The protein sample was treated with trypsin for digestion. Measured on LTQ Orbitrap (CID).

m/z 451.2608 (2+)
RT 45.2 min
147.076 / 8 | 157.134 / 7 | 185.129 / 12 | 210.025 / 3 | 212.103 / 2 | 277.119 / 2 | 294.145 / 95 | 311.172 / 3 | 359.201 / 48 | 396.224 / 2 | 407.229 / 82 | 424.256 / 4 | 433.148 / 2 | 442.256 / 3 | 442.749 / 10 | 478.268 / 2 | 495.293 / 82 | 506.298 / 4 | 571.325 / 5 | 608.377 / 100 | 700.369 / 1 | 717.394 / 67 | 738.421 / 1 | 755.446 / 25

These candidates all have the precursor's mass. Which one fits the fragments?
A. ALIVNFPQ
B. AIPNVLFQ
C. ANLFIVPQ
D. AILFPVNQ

Choice B (AIPNVLFQ).

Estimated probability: 0.99
Peaks accounted for:
y_1: 147.076
y_2: 294.145
y_3: 407.229
y_4: 506.298
y_6: 717.394
b_2: 185.129
b_4: 396.224
b_5: 495.293
b_6: 608.377
b_7: 755.446
y_2-NH3: 277.119
y_6-NH3: 700.369
b_5-NH3: 478.268
b_7-NH3: 738.421
a_2: 157.134
prec-H2O++: 442.256
prec-NH3++: 442.749
int(PN): 212.103
int(PNV): 311.172
int(IPNV): 424.256
int(PNVLF): 571.325